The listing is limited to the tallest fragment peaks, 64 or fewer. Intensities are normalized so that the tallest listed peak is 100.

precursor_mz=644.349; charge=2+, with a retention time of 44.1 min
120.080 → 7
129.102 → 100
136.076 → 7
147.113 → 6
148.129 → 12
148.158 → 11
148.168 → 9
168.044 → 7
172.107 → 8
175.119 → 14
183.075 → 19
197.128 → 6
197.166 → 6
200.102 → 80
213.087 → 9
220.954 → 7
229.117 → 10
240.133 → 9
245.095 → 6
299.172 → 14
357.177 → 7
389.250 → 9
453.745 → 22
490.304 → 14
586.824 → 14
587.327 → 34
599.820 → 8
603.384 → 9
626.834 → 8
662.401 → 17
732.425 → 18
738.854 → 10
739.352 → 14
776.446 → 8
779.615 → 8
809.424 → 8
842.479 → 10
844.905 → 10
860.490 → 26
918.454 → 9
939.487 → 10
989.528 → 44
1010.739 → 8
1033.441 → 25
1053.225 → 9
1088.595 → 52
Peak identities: 175.119 (y1 +R) | 389.250 (y3 +TL) | 490.304 (y4 +T) | 603.384 (y5 +L) | 732.425 (y6 +E) | 860.490 (y7 +Q) | 989.528 (y8 +E) | 1088.595 (y9 +V) | 200.102 (b2 +AQ) | 299.172 (b3 +V) | 842.479 (y7-H2O) | 599.820 (y10-H2O++) | 183.075 (b2-NH3) | 172.107 (a2) | 229.117 (internal VE) | 357.177 (internal QVE)
Peptide call: AQVEQELTTLR
How sure: 99%
Close rivals: nothing close
Molecular formula: C54H94N16O20; Intensity explained: 45%; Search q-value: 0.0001; Protein: Plectin (PLEC, Q15149); Protein's organism: Homo sapiens; Observed mass: 1286.683 Da; Order not shown by the fragments: A1-Q2, T9-L10

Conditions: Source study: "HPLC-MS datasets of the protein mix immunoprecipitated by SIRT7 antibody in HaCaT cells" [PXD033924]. Sample species: Homo sapiens. Experimental condition: strain: HaCaT; material: keratinocyte cell lysate; medium: DMEM with 10% fetal bovine serum. Proteins were proteolysed with trypsin. Peptides were fragmented with HCD and the spectra were recorded on Orbitrap Fusion.